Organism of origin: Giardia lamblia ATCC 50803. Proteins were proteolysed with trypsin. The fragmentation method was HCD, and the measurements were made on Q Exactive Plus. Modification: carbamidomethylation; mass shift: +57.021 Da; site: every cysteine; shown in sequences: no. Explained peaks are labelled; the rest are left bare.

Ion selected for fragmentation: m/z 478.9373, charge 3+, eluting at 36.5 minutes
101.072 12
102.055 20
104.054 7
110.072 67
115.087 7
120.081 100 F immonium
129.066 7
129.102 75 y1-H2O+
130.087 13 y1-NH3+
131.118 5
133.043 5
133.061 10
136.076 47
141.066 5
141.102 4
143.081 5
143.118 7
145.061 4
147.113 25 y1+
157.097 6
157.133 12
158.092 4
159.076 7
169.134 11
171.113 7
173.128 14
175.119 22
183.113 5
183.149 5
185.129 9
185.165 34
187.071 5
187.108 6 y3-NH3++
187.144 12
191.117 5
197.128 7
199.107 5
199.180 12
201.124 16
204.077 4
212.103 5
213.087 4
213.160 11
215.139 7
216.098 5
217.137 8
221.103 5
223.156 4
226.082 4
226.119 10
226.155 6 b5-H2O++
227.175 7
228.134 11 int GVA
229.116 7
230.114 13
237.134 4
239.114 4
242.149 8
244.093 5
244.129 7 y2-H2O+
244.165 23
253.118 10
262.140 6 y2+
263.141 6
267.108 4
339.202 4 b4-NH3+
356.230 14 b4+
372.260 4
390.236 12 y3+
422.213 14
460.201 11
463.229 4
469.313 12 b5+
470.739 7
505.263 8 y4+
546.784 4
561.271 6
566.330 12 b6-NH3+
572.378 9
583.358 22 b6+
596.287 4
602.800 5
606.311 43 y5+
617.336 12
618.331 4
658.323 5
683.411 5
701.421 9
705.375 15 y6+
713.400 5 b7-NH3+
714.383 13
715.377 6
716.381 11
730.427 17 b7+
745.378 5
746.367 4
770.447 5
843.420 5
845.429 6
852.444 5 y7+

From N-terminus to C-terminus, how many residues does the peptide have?
13 residues long.

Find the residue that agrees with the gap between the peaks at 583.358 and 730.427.
The spacing of 147.069 matches phenylalanine (F), whose residue mass is 147.068.

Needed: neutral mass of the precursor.
The neutral mass is 1433.790 Da, from (m/z − 1.00728) × 3.

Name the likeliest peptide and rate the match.
KGVAINFVTDKDK [confident]

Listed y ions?
y1, y2, y3, y4, y5, y6 and y7.